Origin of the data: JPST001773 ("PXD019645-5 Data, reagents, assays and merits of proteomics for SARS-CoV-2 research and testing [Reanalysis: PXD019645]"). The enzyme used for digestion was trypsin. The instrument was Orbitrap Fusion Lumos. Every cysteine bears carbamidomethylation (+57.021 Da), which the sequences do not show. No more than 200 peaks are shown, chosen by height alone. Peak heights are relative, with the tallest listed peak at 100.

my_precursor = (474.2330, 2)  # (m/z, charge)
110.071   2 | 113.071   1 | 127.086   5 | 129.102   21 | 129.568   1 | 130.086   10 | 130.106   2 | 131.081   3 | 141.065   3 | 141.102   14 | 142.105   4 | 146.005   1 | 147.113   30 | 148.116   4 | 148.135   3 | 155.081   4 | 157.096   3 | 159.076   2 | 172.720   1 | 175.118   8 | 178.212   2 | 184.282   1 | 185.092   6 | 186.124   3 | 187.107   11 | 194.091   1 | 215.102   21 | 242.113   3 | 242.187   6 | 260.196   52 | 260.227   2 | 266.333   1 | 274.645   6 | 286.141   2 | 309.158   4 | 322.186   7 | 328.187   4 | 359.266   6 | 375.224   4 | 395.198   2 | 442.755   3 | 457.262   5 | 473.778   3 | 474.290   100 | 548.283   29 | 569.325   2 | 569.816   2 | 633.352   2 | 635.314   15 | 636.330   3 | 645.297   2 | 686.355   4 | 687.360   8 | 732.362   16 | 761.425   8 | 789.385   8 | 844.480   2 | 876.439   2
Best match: ASGPSPEFR
Est. probability: 99%
Modified residues: none; Chemical formula: C41H62N12O14; Calculated monoisotopic mass: 946.4508 Da; Precursor mass error: +0.6 ppm; Share of listed intensity explained: 22%; Bonds covered: 6 of 8; Precursor neutral mass: 946.451 Da; Order not shown by the fragments: A1-S2, P6-E7
Matched peaks: 175.12 = y1, 322.19 = y2, 548.28 = y4, 274.65 = y4(2+), 635.31 = y5, 732.36 = y6, 789.39 = y7, 395.20 = y7(2+), 159.08 = b2, 309.16 = y5-H2O(2+), 141.07 = b2-H2O, 131.08 = a2, 242.11 = int SGP